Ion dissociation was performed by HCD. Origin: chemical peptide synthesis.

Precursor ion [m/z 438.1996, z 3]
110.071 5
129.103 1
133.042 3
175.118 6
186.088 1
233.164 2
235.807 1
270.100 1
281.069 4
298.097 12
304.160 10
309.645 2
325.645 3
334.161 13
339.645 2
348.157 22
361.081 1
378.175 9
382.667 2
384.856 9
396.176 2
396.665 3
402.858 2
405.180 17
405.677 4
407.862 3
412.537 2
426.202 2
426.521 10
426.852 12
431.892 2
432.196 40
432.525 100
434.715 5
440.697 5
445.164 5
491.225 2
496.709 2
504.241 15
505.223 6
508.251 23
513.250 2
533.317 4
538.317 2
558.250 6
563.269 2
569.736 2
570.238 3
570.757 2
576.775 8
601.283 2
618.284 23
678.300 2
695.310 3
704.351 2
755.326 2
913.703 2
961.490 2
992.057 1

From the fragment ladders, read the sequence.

Neutral mass 1311.577 Da (precursor m/z 438.1996, 3+).

The y-ion series, read from the C-terminus, with a start of 19.018 (water plus a proton):
y1 175.118: +156.100 = R
y2 304.160: +129.042 = E
y4 504.241: +200.081 = a mass that would fit A + E
y5 618.284: +114.043 = N
From the last y ion to the whole peptide (MH+): 694.30 = a gap, not read here

Here is the b series, read from the N-terminus and starting from a proton (1.007):
b2 298.097: +297.090 = a mass that would fit C(+57.02) + H
b3 445.164: +147.067 = F
b4 558.250: +113.086 = L/I
b5 695.310: +137.060 = H

Reading, N- to C-terminus: <gap 297.090>FLHN<gap 200.081>ER (unresolved stretches are given as masses). L stands for leucine or isoleucine, which have the same mass.

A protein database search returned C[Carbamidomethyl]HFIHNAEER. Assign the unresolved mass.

Gap 297.090 -> C[Carbamidomethyl]H (297.090)
Gap 200.081 -> AE (200.080)
Total: 1311.578 Da calculated, 1311.577 Da from the precursor.

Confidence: 99%
Peak assignments: imm H at 110.071; a1 at 133.042; y1 at 175.118; internal NA at 186.088; a2 at 270.100; b2 at 298.097; y2 at 304.160; y5++ at 309.645; b5++ at 348.157; y6++ at 378.175; y9+++ at 384.856; b6-H2O++ at 396.176; b6-NH3++ at 396.665; b6++ at 405.180; y7-NH3++ at 426.202; p-H2O+++ at 432.196; p-NH3+++ at 432.525; y7++ at 434.715; b7++ at 440.697; b3 at 445.164; b8-NH3++ at 496.709; y4 at 504.241; b8++ at 505.223; y8++ at 508.251; b4 at 558.250; b9++ at 569.736; b9++ isotope at 570.238; y9++ at 576.775; y5 at 618.284; b5 at 695.310